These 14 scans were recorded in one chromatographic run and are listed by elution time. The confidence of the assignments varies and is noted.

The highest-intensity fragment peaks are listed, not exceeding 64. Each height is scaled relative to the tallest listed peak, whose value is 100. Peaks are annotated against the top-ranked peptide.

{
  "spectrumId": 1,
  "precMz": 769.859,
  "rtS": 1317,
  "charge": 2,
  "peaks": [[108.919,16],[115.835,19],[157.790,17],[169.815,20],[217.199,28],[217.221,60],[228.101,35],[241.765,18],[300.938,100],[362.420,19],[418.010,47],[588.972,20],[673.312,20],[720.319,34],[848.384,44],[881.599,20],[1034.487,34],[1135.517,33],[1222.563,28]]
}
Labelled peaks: y6 = 720.319, y7 = 848.384, y9 = 1034.487, y10 = 1135.517, y11 = 1222.563, b3-H2O = 228.101, b8-H2O = 673.312
Candidate: ASSASTSVQDTNNEK
Certainty: very likely, 90%
PTMs: none; Intensity explained: 37%; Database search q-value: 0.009; Species: Leuconostoc gasicomitatum

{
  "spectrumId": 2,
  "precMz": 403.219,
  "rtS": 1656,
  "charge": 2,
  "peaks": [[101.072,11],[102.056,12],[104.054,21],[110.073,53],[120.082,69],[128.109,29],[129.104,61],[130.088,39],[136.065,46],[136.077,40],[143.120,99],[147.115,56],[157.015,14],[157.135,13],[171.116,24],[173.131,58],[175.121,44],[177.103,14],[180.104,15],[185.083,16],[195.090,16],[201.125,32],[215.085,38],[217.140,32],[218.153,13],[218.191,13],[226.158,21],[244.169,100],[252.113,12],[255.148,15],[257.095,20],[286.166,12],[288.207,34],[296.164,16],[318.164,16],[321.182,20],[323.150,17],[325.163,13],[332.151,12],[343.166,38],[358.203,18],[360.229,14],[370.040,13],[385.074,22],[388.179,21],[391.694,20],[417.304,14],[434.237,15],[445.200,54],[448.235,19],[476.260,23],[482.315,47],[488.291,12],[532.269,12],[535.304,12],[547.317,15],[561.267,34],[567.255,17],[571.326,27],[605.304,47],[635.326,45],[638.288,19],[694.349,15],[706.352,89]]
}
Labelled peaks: y1 = 147.115, y2 = 244.169, y4 = 476.260, y5 = 605.304, y6 = 706.352, b2 = 201.125, y1-H2O = 129.104, y1-NH3 = 130.088, y2-H2O = 226.158, a2 = 173.131, internal TET = 332.151, immonium E = 102.056, immonium M = 104.054
Candidate: VTETMPK
Certainty: likely, 80%

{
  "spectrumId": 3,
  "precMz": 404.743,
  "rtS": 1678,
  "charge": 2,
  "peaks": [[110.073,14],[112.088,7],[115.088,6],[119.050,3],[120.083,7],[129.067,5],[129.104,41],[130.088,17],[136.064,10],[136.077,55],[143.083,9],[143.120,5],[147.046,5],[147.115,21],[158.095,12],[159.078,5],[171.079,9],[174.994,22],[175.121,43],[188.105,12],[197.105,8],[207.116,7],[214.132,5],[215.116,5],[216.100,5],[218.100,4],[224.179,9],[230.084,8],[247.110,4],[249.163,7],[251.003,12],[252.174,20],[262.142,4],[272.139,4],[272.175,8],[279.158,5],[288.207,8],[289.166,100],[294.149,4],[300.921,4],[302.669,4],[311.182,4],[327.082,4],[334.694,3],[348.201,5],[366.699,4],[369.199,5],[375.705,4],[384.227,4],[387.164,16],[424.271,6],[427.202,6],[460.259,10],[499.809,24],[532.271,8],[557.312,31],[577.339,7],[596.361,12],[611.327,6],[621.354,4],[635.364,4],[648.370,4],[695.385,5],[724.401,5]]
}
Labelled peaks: -
Candidate: no confident match

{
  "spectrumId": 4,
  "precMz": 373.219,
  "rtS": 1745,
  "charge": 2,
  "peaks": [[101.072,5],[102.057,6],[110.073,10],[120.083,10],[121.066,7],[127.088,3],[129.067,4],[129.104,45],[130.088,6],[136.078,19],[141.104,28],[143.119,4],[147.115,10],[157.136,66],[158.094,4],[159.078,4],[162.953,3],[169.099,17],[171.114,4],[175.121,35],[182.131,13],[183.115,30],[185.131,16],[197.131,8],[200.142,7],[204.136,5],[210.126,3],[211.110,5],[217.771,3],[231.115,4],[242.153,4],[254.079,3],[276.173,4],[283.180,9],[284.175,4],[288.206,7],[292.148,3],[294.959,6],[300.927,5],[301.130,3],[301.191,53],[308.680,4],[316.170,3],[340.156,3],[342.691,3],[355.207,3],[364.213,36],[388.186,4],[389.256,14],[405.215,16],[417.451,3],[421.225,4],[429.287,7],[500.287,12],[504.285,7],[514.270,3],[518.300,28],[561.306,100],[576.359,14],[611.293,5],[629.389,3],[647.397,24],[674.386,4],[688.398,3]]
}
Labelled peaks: y1 = 175.121, y3 = 405.215, y4 = 504.285, y5 = 561.306, y6 = 674.386, b2 = 185.131, b3 = 242.153, y1-NH3 = 158.094, y3-NH3 = 388.186, a2 = 157.136, parent-H2O 2+ = 364.213, immonium E = 102.057
Candidate: ALGVTER
Certainty: likely, 70%

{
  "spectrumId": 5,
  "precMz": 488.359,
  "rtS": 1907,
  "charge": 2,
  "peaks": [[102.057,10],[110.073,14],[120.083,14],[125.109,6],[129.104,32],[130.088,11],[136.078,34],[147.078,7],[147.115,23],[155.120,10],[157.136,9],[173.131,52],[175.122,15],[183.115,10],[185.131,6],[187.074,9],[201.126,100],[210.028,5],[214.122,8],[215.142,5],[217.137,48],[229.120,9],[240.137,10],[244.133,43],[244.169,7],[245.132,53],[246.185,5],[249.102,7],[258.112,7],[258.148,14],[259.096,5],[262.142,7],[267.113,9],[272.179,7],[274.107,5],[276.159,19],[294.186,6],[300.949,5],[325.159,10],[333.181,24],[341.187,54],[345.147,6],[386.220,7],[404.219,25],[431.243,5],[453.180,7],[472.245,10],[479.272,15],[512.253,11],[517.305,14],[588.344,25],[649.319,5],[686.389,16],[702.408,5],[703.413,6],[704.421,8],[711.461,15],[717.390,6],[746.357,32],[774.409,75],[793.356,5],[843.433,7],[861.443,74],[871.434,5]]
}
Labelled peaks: -
Candidate: unassigned

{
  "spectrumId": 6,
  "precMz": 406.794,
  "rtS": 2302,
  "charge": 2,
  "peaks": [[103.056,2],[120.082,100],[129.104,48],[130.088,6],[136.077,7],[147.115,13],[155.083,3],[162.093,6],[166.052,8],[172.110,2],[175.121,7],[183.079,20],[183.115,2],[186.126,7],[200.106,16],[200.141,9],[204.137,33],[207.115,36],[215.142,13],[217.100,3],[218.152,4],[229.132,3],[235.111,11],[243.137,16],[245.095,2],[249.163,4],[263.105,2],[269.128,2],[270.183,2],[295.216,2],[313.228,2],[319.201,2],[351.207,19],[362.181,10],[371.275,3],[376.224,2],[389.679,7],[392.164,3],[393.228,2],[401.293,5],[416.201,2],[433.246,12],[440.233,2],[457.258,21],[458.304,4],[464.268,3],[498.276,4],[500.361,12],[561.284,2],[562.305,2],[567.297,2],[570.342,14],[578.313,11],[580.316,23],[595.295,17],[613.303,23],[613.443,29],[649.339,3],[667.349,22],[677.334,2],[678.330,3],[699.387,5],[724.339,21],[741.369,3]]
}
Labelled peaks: y1 = 175.121, y3 = 401.293, y4 = 500.361, y5 = 613.443, y6 2+ = 371.275, b2 = 200.141, b3 = 313.228, b2-NH3 = 183.115, b3-H2O = 295.216
Candidate: AKLVLIR
Certainty: likely, 80%
Probably co-isolated: FSFGGTAK [z=2] - y1 = 147.115, y2 = 218.152, b2 = 235.111, y3 = 319.201, y4 = 376.224, y5 = 433.246, y6 = 580.316, y7 = 667.349

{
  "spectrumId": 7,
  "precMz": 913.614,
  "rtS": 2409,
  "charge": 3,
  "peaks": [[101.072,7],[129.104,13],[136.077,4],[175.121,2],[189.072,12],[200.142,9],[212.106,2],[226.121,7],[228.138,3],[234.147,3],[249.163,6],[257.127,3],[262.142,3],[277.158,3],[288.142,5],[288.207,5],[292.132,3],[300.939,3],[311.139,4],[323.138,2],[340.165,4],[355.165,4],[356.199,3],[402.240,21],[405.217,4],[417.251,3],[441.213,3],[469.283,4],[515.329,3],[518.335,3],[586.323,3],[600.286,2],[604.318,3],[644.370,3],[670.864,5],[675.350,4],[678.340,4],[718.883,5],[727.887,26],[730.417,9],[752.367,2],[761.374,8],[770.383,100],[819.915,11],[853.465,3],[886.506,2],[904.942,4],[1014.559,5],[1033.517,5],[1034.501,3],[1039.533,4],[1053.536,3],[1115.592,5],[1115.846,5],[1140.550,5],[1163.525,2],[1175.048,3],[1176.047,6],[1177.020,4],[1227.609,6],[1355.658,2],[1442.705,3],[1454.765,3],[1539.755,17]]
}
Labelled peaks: -
Candidate: unassigned

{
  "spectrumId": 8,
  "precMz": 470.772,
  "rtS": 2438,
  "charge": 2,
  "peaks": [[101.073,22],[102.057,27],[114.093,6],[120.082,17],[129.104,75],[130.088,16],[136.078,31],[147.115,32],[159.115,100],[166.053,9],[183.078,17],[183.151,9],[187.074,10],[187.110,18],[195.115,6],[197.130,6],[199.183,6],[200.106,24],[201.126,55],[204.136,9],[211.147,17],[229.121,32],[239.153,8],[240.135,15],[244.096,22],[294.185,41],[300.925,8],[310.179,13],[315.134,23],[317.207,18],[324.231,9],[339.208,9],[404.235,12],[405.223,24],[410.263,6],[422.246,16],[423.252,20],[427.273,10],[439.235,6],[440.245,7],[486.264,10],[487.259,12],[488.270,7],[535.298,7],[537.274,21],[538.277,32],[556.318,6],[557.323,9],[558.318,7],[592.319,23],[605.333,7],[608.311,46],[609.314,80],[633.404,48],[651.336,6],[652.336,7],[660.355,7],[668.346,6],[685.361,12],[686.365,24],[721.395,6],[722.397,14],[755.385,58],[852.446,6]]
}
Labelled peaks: -
Candidate: no confident match

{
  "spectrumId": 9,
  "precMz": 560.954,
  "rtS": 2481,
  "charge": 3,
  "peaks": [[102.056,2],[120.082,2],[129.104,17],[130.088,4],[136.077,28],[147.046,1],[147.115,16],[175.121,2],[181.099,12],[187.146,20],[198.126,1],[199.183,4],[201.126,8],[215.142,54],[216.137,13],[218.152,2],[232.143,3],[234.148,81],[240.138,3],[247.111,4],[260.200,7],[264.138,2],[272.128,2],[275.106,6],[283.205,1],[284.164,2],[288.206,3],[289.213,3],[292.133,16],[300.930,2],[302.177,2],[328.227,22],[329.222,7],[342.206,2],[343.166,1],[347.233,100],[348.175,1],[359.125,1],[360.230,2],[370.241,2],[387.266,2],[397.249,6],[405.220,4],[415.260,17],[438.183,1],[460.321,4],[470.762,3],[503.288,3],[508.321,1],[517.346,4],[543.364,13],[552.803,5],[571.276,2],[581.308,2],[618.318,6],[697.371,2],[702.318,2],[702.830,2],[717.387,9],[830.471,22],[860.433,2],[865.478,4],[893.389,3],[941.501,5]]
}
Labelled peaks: y1 = 147.115, y2 = 260.200, y6 = 697.371, y7 = 860.433, y10 2+ = 581.308, b2 = 292.133, y1-H2O = 129.104, y1-NH3 = 130.088, b2-NH3 = 275.106, b12-H2O 2+ = 702.318, a2 = 264.138, immonium E = 102.056, immonium Y = 136.077
Candidate: QYEVSTLYHQGDLK
Certainty: very likely, 90%
PTMs: none; Intensity explained: 18%; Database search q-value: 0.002
Probably co-isolated: YQLVDDQIK [z=2] - b3 = 405.220, y4 = 503.288, y5 = 618.318, y6 = 717.387, y7 = 830.471

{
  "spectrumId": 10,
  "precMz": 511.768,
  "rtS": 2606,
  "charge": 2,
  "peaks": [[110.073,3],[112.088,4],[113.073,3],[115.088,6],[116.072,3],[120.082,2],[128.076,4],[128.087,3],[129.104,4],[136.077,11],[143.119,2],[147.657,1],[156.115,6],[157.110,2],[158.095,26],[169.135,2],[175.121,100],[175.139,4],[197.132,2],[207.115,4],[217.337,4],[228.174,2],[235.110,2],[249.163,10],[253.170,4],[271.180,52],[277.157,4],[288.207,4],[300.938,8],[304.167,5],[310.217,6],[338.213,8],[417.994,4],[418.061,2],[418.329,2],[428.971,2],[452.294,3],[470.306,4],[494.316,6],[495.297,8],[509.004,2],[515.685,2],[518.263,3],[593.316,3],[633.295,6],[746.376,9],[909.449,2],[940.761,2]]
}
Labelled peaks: y1 = 175.121, y2 = 304.167, y4 = 518.263, y5 = 633.295, y6 = 746.376, y7 = 909.449, b2 = 277.157, y1-H2O = 157.110, y1-NH3 = 158.095, a2 = 249.163, immonium R-NH3 = 112.088, immonium Y = 136.077
Candidate: LYIDVDER
Certainty: very likely, 90%
PTMs: none; Intensity explained: 50%; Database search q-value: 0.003

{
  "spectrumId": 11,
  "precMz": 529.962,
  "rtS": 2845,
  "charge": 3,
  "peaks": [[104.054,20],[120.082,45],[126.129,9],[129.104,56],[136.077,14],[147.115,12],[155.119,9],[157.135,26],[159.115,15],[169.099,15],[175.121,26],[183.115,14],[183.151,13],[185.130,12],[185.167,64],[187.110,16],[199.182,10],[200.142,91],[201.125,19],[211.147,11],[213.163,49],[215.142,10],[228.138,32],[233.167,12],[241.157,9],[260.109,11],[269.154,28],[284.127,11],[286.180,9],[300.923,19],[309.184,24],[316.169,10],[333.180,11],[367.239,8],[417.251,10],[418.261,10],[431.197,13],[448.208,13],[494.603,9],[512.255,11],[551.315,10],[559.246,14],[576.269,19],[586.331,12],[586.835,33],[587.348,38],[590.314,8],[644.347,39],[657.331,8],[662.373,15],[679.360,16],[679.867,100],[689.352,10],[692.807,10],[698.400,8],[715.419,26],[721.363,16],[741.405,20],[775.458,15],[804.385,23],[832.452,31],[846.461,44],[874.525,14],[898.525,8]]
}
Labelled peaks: -
Candidate: none found

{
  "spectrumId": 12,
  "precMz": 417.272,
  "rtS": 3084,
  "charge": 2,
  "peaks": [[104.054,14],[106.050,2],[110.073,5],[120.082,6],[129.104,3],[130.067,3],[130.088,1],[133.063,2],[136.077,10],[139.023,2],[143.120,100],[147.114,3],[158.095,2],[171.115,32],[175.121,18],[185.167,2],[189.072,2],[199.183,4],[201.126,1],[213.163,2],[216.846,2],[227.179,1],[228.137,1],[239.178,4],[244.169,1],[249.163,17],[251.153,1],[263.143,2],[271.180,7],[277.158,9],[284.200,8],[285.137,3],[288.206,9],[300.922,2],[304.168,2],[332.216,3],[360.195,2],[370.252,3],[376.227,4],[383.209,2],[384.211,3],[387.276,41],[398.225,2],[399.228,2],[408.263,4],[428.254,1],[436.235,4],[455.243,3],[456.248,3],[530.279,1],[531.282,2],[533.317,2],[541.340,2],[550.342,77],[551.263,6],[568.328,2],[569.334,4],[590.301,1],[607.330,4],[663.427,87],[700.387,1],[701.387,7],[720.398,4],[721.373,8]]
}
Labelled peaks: y1 = 175.121, y2 = 288.206, y3 = 387.276, y4 = 550.342, y5 = 663.427, y5 2+ = 332.216, b2 = 171.115, b3 = 284.200, y1-NH3 = 158.095, y2-NH3 = 271.180, y3-NH3 = 370.252, y4-NH3 = 533.317, a2 = 143.120, parent-H2O 2+ = 408.263, internal VL-CO = 185.167, internal IL-CO = 199.183, internal VL = 213.163, internal IL = 227.179, internal LY-CO = 249.163, internal YV = 263.143, internal LY = 277.158, internal LYV = 376.227, immonium Y = 136.077
Candidate: GILYVLR
Certainty: likely, 80%

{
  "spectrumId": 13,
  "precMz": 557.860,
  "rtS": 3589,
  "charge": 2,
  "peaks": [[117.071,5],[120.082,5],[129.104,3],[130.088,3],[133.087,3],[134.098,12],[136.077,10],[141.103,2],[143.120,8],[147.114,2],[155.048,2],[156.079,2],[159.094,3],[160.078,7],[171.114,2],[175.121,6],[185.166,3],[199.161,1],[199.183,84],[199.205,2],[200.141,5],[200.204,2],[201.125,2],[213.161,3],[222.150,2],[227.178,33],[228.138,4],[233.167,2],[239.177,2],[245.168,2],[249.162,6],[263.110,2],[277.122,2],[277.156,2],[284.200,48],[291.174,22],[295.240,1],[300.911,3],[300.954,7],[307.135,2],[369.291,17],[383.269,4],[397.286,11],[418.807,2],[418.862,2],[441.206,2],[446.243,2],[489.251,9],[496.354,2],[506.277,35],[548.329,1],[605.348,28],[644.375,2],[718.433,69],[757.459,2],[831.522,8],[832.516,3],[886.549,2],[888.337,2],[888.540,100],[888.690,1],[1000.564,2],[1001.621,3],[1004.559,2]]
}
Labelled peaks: y1 = 175.121, y4 = 506.277, y5 = 605.348, y6 = 718.433, y7 = 831.522, y8 = 888.540, y9 = 1001.621, b2 = 227.178, b3 = 284.200, b4 = 397.286, y4-NH3 = 489.251, a2 = 199.183, a4 = 369.291, internal IG-CO = 143.120, internal IG = 171.114, internal IV-CO = 185.166, internal IV = 213.161, internal GIIV = 383.269, immonium F = 120.082
Candidate: LIGIIVPSFR
Certainty: near certain, 98%
PTMs: none; Intensity explained: 76%; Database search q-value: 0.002

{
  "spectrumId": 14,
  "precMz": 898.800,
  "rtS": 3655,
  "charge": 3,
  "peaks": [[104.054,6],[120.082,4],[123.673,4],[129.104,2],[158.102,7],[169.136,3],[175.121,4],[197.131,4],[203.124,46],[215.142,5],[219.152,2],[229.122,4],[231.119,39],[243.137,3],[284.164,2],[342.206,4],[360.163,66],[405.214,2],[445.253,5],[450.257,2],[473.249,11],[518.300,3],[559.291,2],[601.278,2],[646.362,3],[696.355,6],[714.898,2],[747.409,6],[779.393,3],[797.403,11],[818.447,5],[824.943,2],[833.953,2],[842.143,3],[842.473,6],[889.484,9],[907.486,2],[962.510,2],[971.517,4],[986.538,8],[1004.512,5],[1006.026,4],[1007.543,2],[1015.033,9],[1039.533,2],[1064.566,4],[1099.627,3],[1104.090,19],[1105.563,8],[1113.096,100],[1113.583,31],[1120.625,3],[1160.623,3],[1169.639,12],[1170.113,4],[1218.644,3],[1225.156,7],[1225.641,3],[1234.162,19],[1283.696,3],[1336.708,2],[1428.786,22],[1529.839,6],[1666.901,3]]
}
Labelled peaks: y1 = 175.121, y8 2+ = 450.257, y9 = 986.538, y10 = 1099.627, immonium F = 120.082
Candidate: SFYDTFGGHASALGLAISPENLSALR
Certainty: toss-up, 40%
Close rivals: ITQQVQTNSDLKANVDELSRYDR via the M+1 peak, long shot, 15%
More than one peptide fits the precursor and some of the fragments.

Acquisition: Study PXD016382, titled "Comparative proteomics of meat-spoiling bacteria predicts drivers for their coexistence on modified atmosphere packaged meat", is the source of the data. Conditions of this sample: material: bacterial cells; medium: meat simulation medium; time: exponential growth phase. Proteolysis was carried out with trypsin. Instrument: Q Exactive HF-X, HCD.